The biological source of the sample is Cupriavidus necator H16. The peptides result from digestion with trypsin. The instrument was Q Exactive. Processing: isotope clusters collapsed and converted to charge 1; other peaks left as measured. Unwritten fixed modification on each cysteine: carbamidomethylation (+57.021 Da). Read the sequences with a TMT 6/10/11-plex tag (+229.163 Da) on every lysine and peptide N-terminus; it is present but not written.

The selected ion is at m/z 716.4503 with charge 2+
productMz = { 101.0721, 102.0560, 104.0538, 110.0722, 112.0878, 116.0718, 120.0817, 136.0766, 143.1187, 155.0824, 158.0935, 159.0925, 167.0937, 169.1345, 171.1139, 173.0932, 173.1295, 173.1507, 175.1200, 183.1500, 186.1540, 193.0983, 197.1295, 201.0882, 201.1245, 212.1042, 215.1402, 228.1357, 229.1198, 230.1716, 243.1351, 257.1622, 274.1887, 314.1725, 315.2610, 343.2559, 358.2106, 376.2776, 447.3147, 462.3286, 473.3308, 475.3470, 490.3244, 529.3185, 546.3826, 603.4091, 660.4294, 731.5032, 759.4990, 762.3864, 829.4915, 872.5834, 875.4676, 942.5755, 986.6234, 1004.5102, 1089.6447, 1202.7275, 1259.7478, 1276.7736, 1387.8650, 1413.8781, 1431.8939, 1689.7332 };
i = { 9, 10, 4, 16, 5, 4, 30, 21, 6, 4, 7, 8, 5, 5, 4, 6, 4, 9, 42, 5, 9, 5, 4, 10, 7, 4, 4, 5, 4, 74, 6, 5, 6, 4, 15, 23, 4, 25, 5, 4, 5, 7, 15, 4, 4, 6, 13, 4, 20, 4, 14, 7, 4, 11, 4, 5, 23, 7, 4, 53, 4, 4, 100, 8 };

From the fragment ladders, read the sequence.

At charge 2+, a precursor m/z of 716.4503 gives a neutral mass of 1430.886 Da.

Beginning at water plus a proton (19.018), read the y ions from the C-terminus:
y1 175.1200: +156.1022 = R
y2 274.1887: +99.0687 = V
y(n) 829.4915: +555.3028 = an unread stretch
y(n) 942.5755: +113.0840 = L/I
y(n) 1089.6447: +147.0692 = F
Intact peptide (MH+) less the final y ion: 342.25 = L/I with the terminal +229.16

The b series is read from the N-terminus and starts from a proton (1.007):
b1 343.2559: +342.2486 = L/I with the terminal +229.16
b2 490.3244: +147.0685 = F
b3 603.4091: +113.0847 = L/I
b4 660.4294: +57.0203 = G
b5 759.4990: +99.0696 = V
b6 872.5834: +113.0844 = L/I
b7 986.6234: +114.0400 = N

The complement of y 274.1887 lies 172.09 from b 986.6234: perhaps A + T (order unknown)

Partial sequence: LFLGVLN[172.09]VR. L = Leu or Ile.

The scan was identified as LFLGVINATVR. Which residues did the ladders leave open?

AT weighs 172.085, for the gap of 172.09.
Its calculated mass is 1430.881 Da, and the precursor gives 1430.886.

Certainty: firm
Identified fragments:
175.1200,y1
274.1887,y2
829.4915,y8
942.5755,y9
1089.6447,y10
343.2559,b1
490.3244,b2
603.4091,b3
660.4294,b4
759.4990,b5
872.5834,b6
986.6234,b7
158.0935,y1-NH3
257.1622,y2-NH3
358.2106,y3-NH3
315.2610,a1
462.3286,a2
731.5032,a5
1431.8939,parent
112.0878,R-NH3 immonium
120.0817,F immonium
230.1716,cleaved tag